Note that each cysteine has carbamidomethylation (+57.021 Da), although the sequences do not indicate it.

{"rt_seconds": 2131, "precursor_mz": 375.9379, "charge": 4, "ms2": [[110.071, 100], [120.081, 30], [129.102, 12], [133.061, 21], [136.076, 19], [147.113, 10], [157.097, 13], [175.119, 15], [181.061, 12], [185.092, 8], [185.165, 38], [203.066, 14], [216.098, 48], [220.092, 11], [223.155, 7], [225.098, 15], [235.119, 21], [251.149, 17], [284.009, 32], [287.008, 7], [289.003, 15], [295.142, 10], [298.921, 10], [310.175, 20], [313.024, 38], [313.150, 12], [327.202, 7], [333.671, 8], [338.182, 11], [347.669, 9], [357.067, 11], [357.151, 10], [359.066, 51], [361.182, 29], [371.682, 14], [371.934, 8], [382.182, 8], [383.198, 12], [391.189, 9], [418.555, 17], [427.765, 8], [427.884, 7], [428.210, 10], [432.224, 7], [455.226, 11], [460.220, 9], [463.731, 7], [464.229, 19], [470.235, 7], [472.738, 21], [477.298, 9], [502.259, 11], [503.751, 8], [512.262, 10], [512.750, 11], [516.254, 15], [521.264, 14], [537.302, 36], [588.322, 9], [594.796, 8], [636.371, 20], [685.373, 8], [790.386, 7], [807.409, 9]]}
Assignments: y1 (133.061), y2 (220.092), y3 (357.151), y4 (470.235), y7 (807.409), y8(2+) (472.738), y9(2+) (521.264), y10(2+) (594.796), b2 (185.092), b3 (313.150), b4 (460.220), b6(2+) (347.669), b9(2+) (516.254), b11(3+) (427.884), y2-NH3 (203.066), y7-NH3 (790.386), y8-H2O(2+) (463.731), y8-NH3(2+) (464.229), y9-H2O(2+) (512.262), y9-NH3(2+) (512.750), b3-H2O (295.142), b7-H2O(2+) (382.182), a2 (157.097), a4 (432.224), parent-NH3(4+) (371.682), internal HSL (338.182), internal PHSLHL (685.373), immonium H (110.071), immonium F (120.081), parent-NH3(4+) M+1 (371.934)
Rank 1: PSQFPHSLHLHSN, probability 99%
Explained intensity: 42%
Protein match: Gamma-tubulin complex component 5 (TUBGCP5, Q96RT8)
Species: Homo sapiens
Neutral mass: 1499.722 Da
Order not fixed by the main ion series: P1-S2, S7-H9

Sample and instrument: Species of origin: Homo sapiens. Dissociation method: HCD.